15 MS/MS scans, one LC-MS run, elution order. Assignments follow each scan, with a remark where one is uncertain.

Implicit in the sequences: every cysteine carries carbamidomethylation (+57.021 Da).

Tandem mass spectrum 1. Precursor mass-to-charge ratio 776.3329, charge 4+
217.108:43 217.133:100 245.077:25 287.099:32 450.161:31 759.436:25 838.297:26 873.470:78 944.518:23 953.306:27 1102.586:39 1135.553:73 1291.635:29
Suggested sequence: N(deam)GNYDTGDDASDETASNSNAGTANANSQIVK (prob. 80%); else NGN(deam)YDTGDDASDETASNSNAGTANANSQIVK (prob. 5%)
Localization is not certain.
Explained peaks, taking the likeliest candidate:
- 245.077: internal DE
- 287.099: b3+
- 450.161: b4+
- 759.436: y7+
- 873.470: y8+
- 944.518: y9+
- 953.306: b9+
- 1102.586: y11+

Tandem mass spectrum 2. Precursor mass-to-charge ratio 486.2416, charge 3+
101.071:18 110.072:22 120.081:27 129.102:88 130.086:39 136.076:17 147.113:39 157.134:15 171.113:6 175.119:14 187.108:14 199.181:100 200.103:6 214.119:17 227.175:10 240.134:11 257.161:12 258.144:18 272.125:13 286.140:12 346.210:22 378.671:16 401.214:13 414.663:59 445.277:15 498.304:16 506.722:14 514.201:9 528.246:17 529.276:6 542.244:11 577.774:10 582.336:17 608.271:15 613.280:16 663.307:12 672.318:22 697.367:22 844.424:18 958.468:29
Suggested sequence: LAQYQADLAAVQK plus a potassium ion in place of a proton (+37.956 Da), site not determined (prob. 40%)
Explained peaks:
- 101.071: immonium Q
- 129.102: y1-H2O+
- 130.086: y1-NH3+
- 136.076: immonium Y
- 147.113: y1+
- 157.134: a2+
- 257.161: y2-H2O+
- 258.144: y2-NH3+
- 445.277: y4+
- 663.307: y12-H2O++
- 672.318: y12++

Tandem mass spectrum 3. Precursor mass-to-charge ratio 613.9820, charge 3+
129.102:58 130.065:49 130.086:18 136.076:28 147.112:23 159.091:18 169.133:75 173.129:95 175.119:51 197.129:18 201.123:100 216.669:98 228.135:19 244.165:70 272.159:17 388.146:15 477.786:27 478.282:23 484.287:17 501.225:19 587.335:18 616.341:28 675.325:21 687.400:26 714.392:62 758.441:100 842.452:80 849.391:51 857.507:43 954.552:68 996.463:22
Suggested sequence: DRIVMVQFSSGSTGEPK via the M+2 peak (prob. 90%)
Order taken from the database: D1-V4, M5-V6, G11-E15
Explained peaks:
- 129.102: y1-H2O+
- 130.086: y1-NH3+
- 147.112: y1+
- 244.165: y2+
- 484.287: b4+
- 675.325: y7+
- 714.392: b6+
- 842.452: b7+
- 849.391: y9+
- 996.463: y10+

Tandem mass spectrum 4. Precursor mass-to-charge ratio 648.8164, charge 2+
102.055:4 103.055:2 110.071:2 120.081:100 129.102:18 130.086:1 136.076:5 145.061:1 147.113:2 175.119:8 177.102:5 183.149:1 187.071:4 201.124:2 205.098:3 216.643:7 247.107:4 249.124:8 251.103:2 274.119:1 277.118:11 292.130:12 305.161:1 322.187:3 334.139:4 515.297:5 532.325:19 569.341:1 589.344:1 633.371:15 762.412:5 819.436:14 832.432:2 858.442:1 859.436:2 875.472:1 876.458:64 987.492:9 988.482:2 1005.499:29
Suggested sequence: SGFEGGQ(deam)TPLFR (prob. 99%)
Order taken from the database: S1-G2, P9-L10
Explained peaks:
- 102.055: immonium E
- 120.081: immonium F
- 145.061: b2+
- 175.119: y1+
- 177.102: internal GF-CO
- 187.071: internal EG
- 205.098: internal GF
- 249.124: internal FE-CO
- 274.119: b3-H2O+
- 277.118: internal FE
- 292.130: b3+
- 305.161: y2-NH3+
- 322.187: y2+
- 334.139: internal GFE
- 515.297: y4-NH3+
- 532.325: y4+
- 633.371: y5+
- 762.412: y6+
- 819.436: y7+
- 858.442: y8-H2O+
- 859.436: y8-NH3+
- 876.458: y8+
- 987.492: y9-H2O+
- 988.482: y9-NH3+
- 1005.499: y9+

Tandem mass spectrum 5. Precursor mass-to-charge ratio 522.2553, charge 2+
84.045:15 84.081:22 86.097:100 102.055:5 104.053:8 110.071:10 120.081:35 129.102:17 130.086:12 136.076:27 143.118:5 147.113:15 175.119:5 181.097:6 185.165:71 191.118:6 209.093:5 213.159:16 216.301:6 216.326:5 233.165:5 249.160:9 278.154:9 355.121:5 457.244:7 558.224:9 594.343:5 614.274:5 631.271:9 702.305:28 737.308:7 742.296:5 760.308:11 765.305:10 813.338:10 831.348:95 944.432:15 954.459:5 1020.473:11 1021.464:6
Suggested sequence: VIEAYLGGEA with a sodium ion in place of a proton (+21.982 Da) (unlocalised) (prob. 90%)
Explained peaks:
- 84.045: immonium E-H2O
- 86.097: immonium L/I
- 102.055: immonium E
- 136.076: immonium Y
- 185.165: a2+
- 213.159: b2+
- 355.121: y4+
- 631.271: y6+
- 702.305: y7+
- 813.338: y8-H2O+
- 831.348: y8+
- 944.432: y9+
- 954.459: b9+

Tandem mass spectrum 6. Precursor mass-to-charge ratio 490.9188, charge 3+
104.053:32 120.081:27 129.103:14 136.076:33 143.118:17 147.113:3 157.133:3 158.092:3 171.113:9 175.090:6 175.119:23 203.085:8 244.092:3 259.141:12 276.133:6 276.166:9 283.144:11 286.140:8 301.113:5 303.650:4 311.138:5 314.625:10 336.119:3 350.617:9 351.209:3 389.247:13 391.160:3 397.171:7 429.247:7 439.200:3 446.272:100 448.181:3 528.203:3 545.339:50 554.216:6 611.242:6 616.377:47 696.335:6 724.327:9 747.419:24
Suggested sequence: YFQN(deam)GIMAVGLTR (prob. 95%)
Order taken from the database: Y1-F2
Explained peaks:
- 104.053: immonium M
- 120.081: immonium F
- 136.076: immonium Y
- 143.118: internal GI-CO
- 158.092: y1-NH3+
- 171.113: internal GI
- 175.090: internal MA-CO
- 175.119: y1+
- 203.085: internal MA
- 244.092: internal QN(deam)
- 259.141: y2-NH3+
- 276.133: internal FQ
- 276.166: y2+
- 283.144: a2+
- 286.140: internal N(deam)GI
- 301.113: internal QN(deam)G
- 311.138: b2+
- 389.247: y3+
- 391.160: internal FQN(deam)
- 429.247: y4-NH3+
- 439.200: b3+
- 446.272: y4+
- 448.181: internal FQN(deam)G
- 545.339: y5+
- 554.216: b4+
- 611.242: b5+
- 616.377: y6+
- 696.335: a6+
- 724.327: b6+
- 747.419: y7+

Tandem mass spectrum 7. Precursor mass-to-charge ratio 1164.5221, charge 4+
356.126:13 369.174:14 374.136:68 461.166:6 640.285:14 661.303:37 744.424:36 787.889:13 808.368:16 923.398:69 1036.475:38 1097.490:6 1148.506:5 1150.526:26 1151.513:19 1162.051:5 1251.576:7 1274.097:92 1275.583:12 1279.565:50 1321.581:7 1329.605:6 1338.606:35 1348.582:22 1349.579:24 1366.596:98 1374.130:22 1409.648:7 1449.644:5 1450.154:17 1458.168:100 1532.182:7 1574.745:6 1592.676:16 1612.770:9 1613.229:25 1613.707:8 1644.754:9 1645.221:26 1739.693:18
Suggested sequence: RQNFDFDLNESPEM(ox)PAAEPQQTQSSSEPQQSAFGDWNLRR via the M+1 peak (prob. 85%); else RQNFDFDLNESPEMPSAEPQQTQSSSEPQQSAFGDWNLRR via the M+1 peak (prob. 5%)
Different peptides fit this precursor.
Order taken from the database: R1-D5, P12-E13, P19-Q21, T22-E27, P28-D35, W36-R40
Explained peaks, taking the likeliest candidate:
- 356.126: internal PEM(ox)-H2O
- 369.174: internal PAAE
- 374.136: internal PEM(ox)
- 461.166: internal SPEM(ox)
- 640.285: b10++
- 661.303: b5+
- 744.424: y5+
- 787.889: y13++
- 808.368: b6+
- 923.398: b7+
- 1036.475: b8+
- 1097.490: y19++
- 1150.526: b9+
- 1251.576: a10+
- 1274.097: y22++
- 1279.565: b10+
- 1329.605: y23-H2O++
- 1338.606: y23++
- 1348.582: b11-H2O+
- 1349.579: b11-NH3+
- 1366.596: b11+
- 1374.130: y24++
- 1409.648: y25++
- 1449.644: y26-NH3++
- 1450.154: y26-NH3++ isotope
- 1458.168: y26++
- 1574.745: y13+
- 1592.676: b13+
- 1644.754: y29++
- 1739.693: b14+

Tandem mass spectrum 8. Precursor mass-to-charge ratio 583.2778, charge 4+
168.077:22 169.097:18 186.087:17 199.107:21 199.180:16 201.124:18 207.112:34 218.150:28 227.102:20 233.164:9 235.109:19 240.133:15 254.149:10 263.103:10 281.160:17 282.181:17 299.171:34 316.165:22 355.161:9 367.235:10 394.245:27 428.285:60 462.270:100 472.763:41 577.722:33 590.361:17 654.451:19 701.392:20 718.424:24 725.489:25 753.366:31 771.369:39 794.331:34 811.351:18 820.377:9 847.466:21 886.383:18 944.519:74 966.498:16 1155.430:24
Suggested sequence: QGLLFDDMDDLTPEQKPFAK, carrying a sodium ion in place of a proton (+21.982 Da) at an undetermined site (prob. 90%)
Explained peaks:
- 168.077: b2-H2O+
- 186.087: b2+
- 199.107: internal TP
- 201.124: y2-NH3+
- 218.150: y2+
- 227.102: internal PE
- 235.109: internal FD-CO
- 263.103: internal FD
- 281.160: b3-H2O+
- 299.171: b3+
- 316.165: internal PFA
- 355.161: internal PEQ
- 394.245: b4-H2O+
- 462.270: y4+
- 472.763: y8++
- 590.361: y5+
- 701.392: y6-NH3+
- 718.424: y6+
- 771.369: y13++
- 847.466: y7+
- 944.519: y8+
- 1155.430: b10-NH3+

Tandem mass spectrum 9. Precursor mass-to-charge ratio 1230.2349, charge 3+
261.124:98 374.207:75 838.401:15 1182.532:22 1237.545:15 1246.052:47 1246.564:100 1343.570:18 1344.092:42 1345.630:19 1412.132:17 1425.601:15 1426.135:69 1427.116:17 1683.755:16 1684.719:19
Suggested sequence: LAEDFENQHEEIEVEIHQGDQPVYPYLMSVE via the M+1 peak (prob. 50%)
Explained peaks:
- 374.207: internal PYL
- 838.401: y7+
- 1237.545: b21-NH3++
- 1246.052: b21++
- 1246.564: b21++ isotope
- 1344.092: b23++
- 1683.755: b14+

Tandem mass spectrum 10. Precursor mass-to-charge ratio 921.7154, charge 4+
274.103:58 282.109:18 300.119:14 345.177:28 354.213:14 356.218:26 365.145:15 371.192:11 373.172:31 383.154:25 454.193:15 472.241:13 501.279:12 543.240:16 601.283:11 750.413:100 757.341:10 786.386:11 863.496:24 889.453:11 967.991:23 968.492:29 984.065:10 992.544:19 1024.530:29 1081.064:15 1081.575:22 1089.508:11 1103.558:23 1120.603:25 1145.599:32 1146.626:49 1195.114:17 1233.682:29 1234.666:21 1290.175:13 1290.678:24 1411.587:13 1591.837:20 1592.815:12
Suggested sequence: DPSTAADVFSLPHDQLGQLVDSGVIQEIPQKYSK via the M+1 peak (prob. 45%); else DPSTAADVFSLPHDQLGQ(deam)LVDSGVIQEIPQKYSK (prob. 20%); else DPSTAADVFSLPHDQ(deam)LGQLVDSGVIQEIPQKYSK (prob. 20%)
Explained peaks, taking the likeliest candidate:
- 282.109: b3-H2O+
- 300.119: b3+
- 354.213: internal PQK
- 371.192: internal IQE
- 383.154: b4-H2O+
- 454.193: b5-H2O+
- 543.240: b6+
- 750.413: y6+
- 757.341: b8+
- 863.496: y7+
- 992.544: y8+
- 1103.558: y9-NH3+
- 1120.603: y9+
- 1233.682: y10+
- 1290.175: y23++
- 1290.678: y23++ isotope
- 1591.837: y14+

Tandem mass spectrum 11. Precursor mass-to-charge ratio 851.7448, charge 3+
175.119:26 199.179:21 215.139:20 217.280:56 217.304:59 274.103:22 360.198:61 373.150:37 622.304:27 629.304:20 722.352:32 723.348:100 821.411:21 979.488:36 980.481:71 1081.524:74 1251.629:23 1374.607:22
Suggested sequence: GEWFLFDHNGVAVTGTVTFN(deam)GQR (prob. 90%)
Order taken from the database: G1-W3, F4-V11, A12-V13, G15-V17, T18-N20, G21-Q22
Explained peaks:
- 175.119: y1+
- 360.198: y3+
- 373.150: b3+
- 723.348: y6+
- 980.481: y9+
- 1081.524: y10+
- 1251.629: y12+

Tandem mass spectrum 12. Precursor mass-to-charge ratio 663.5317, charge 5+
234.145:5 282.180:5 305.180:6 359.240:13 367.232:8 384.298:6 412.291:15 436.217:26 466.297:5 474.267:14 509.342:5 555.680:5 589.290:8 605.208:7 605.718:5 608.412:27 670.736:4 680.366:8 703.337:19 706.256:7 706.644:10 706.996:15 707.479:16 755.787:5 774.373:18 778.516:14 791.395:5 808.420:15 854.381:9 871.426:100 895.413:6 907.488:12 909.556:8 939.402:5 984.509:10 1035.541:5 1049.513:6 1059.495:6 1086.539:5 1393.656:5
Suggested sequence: KLGIPVVAMVDTNADPDDIDVIIPANDDAIR and a calcium ion in place of two protons (+37.947 Da), position not fixed by the fragments (prob. 90%)
Explained peaks:
- 282.180: b3-NH3+
- 359.240: y3+
- 367.232: internal GIPV
- 384.298: a4+
- 412.291: b4+
- 436.217: y8++
- 474.267: y4+
- 509.342: b5+
- 589.290: y5+
- 608.412: b6+
- 703.337: y6+
- 707.479: b7+
- 774.373: y7+
- 778.516: b8+
- 871.426: y8+
- 895.413: y16++
- 909.556: b9+
- 984.509: y9+
- 1059.495: b20++

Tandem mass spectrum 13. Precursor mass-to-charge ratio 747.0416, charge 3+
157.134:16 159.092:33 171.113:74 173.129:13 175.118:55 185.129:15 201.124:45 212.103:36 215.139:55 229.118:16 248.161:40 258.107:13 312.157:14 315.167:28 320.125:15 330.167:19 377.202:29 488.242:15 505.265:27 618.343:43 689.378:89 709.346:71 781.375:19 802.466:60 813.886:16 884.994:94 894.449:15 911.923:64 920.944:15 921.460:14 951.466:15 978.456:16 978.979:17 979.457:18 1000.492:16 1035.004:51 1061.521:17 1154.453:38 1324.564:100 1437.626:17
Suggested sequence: AVLDTLMEQDADILAIQETK + a sodium ion in place of a proton (+21.982 Da) (site open) (prob. 90%)
Explained peaks:
- 157.134: internal LA-CO
- 171.113: b2+
- 185.129: internal LA
- 201.124: internal LD-CO
- 215.139: internal TL
- 229.118: internal LD
- 248.161: y2+
- 258.107: internal QE
- 312.157: internal LDT-H2O
- 330.167: internal LDT
- 377.202: y3+
- 488.242: y4-NH3+
- 505.265: y4+
- 618.343: y5+
- 689.378: y6+
- 802.466: y7+
- 813.886: y14++
- 920.944: y16++
- 978.456: y17++
- 1035.004: y18++
- 1324.564: b12+
- 1437.626: b13+

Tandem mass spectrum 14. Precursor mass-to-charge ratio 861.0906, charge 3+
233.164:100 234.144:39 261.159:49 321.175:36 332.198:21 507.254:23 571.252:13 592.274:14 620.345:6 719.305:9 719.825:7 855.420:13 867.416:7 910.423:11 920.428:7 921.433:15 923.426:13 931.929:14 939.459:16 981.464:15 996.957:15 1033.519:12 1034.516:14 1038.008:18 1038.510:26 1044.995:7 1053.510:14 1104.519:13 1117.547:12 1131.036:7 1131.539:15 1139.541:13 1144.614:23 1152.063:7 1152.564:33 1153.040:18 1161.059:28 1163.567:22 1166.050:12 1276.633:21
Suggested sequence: FLNTLDNIGNAPEPNLTVLWSSK, carrying a calcium ion in place of two protons (+37.947 Da) at an undetermined site (prob. 40%)
Explained peaks:
- 233.164: a2+
- 234.144: y2+
- 261.159: b2+
- 321.175: y3+
- 507.254: y4+
- 620.345: y5+
- 855.420: parent-NH3+++
- 996.957: y18++
- 1044.995: y19-NH3++
- 1053.510: y19++
- 1144.614: y10+
- 1152.063: y21-H2O++
- 1161.059: y21++

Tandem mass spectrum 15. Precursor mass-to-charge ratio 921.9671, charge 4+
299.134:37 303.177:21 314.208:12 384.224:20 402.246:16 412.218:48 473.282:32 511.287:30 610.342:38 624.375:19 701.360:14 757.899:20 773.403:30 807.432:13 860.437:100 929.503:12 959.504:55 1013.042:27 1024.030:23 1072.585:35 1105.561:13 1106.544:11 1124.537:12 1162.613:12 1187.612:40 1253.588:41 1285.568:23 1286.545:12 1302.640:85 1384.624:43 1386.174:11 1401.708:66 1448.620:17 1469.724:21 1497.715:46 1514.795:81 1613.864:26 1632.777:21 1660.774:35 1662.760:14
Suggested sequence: VITETGLTTADEMLYPSNLVLVDDLVSYHAVGAR with a sodium ion in place of a proton (+21.982 Da); the site is not settled (prob. 90%)
Explained peaks:
- 299.134: internal PSN
- 303.177: y3+
- 314.208: b3+
- 402.246: y4+
- 412.218: internal PSNL
- 473.282: y5+
- 511.287: internal PSNLV
- 610.342: y6+
- 624.375: internal PSNLVL
- 701.360: y13++
- 757.899: y14++
- 773.403: y7+
- 807.432: y15++
- 860.437: y8+
- 959.504: y9+
- 1013.042: y19++
- 1072.585: y10+
- 1106.544: b11-H2O+
- 1124.537: b11+
- 1187.612: y11+
- 1253.588: b12+
- 1302.640: y12+
- 1384.624: b13+
- 1401.708: y13+
- 1469.724: a14+
- 1497.715: b14+
- 1514.795: y14+
- 1613.864: y15+
- 1632.777: a15+
- 1660.774: b15+

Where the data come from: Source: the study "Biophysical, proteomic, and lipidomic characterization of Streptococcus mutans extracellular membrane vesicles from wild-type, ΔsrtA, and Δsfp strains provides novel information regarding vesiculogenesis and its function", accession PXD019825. The analysed material came from Streptococcus mutans serotype C. Conditions of this sample: material: cytoplasmic membrane; medium: Terleckyj defined medium; genotype: srtA deletion. The digest was prepared with trypsin. Analysis was carried out on Q Exactive HF.